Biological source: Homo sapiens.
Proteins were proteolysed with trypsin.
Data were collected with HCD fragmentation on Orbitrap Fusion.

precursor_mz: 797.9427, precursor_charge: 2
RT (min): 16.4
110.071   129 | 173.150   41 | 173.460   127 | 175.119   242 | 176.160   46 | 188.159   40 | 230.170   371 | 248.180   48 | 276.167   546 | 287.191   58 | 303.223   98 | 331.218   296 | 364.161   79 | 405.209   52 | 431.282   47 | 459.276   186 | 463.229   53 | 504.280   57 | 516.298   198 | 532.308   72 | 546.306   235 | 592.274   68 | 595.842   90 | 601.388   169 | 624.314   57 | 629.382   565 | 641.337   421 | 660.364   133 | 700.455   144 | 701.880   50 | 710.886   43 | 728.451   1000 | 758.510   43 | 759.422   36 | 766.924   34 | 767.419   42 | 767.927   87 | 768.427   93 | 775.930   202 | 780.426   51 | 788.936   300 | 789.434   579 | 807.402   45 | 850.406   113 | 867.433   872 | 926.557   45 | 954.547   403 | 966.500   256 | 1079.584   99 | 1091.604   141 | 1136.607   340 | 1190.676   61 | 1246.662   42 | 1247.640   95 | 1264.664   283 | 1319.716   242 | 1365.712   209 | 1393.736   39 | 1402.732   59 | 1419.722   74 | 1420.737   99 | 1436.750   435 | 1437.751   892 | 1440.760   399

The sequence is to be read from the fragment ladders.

The uncharged mass of the precursor at m/z 797.9427 (2+) is 1593.871 Da.

Series: y; read from: C-terminus; start: water plus a proton (19.018):
y1 175.119: +156.101 = R
y2 276.167: +101.048 = T
y3 405.209: +129.042 = E
y4 504.280: +99.071 = V
y5 641.337: +137.057 = H
y7 867.433: +226.096 = possibly E + P
y8 966.500: +99.067 = V
y9 1079.584: +113.084 = L/I
y10 1136.607: +57.023 = G
y11 1264.664: +128.057 = Q
Whole peptide (MH+) minus the last y ion: 330.21 = T with the terminal +229.16

b ions: N-terminus first, starting mass one proton (1.007):
b1 331.218: +330.211 = T with the terminal +229.16
b2 459.276: +128.058 = Q
b3 516.298: +57.022 = G
b4 629.382: +113.084 = L/I
b5 728.451: +99.069 = V
b7 954.547: +226.096 = possibly E + P
b8 1091.604: +137.057 = H
b9 1190.676: +99.072 = V
b10 1319.716: +129.040 = E
Difference between MH+ less water and the last b ion: 257.15 = possibly R + T

Reading, N- to C-terminus: [TMT6plex]-TQGLV<gap 226.096>HVETR (unresolved stretches are given as masses). Any L could be I.

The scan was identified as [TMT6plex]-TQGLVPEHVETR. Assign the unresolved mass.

Gap 226.096 -> PE (226.095)
Whole peptide: calculated 1593.868 Da, measured 1593.871.

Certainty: confident, 99%
Identified fragments: 110.071 immonium H; 175.119 y1; 230.170 tag ion; 276.167 y2; 303.223 a1; 331.218 b1; 364.161 internal PEH; 405.209 y3; 431.282 a2; 459.276 b2; 463.229 internal VPEH; 504.280 y4; 516.298 b3; 546.306 b8 2+; 592.274 internal PEHVE; 595.842 b9 2+; 601.388 a4; 624.314 y5-NH3; 629.382 b4; 641.337 y5; 660.364 b10 2+; 700.455 a5; 701.880 b11-H2O 2+; 710.886 b11 2+; 728.451 b5; 788.936 precursor-H2O 2+; 789.434 precursor-NH3 2+; 850.406 y7-NH3; 867.433 y7; 926.557 a7; 954.547 b7; 966.500 y8; 1079.584 y9; 1091.604 b8; 1136.607 y10; 1190.676 b9; 1246.662 y11-H2O; 1247.640 y11-NH3; 1264.664 y11; 1319.716 b10